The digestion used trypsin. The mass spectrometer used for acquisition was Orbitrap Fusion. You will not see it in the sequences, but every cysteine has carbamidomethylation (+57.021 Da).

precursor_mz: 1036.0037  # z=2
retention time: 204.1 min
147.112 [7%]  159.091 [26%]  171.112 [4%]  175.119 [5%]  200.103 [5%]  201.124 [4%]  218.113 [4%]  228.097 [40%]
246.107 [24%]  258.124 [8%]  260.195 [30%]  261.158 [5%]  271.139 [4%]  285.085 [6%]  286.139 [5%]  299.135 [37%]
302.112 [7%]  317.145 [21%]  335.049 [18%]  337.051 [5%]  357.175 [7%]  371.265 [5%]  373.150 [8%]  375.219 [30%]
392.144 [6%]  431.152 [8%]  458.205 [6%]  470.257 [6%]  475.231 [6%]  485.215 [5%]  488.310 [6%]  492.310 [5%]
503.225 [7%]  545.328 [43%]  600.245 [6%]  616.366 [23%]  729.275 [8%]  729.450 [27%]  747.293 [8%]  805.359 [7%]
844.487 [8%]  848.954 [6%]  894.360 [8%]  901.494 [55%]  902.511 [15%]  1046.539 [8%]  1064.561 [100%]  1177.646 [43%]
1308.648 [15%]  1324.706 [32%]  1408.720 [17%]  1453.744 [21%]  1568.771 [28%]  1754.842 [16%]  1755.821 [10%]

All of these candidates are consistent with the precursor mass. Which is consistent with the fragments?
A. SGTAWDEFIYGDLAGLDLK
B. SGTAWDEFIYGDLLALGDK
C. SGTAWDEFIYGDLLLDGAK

Choice A (SGTAWDEFIYGDLAGLDLK). Matched ions (b and y): 20 for A, 16 for B and 16 for C.

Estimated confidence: very strong
Peak annotations: y1 (147.112) | W immonium (159.091) | int. GL (171.112) | a3 (218.113) | b3-H2O (228.097) | b3 (246.107) | int. AW (258.124) | y2 (260.195) | int. FI (261.158) | int. GDL (286.139) | b4-H2O (299.135) | int. WD (302.112) | b4 (317.145) | int. GDLA (357.175) | int. AWD (373.150) | y3 (375.219) | int. DEF (392.144) | int. WDE (431.152) | a5 (475.231) | b5-H2O (485.215) | y4 (488.310) | b5 (503.225) | y5 (545.328) | b6-H2O (600.245) | y6 (616.366) | b7-H2O (729.275) | y7 (729.450) | b7 (747.293) | y8 (844.487) | b8 (894.360) | y9 (901.494) | y10-H2O (1046.539) | y10 (1064.561) | y11 (1177.646) | y12 (1324.706) | y13 (1453.744) | y14 (1568.771) | y15 (1754.842)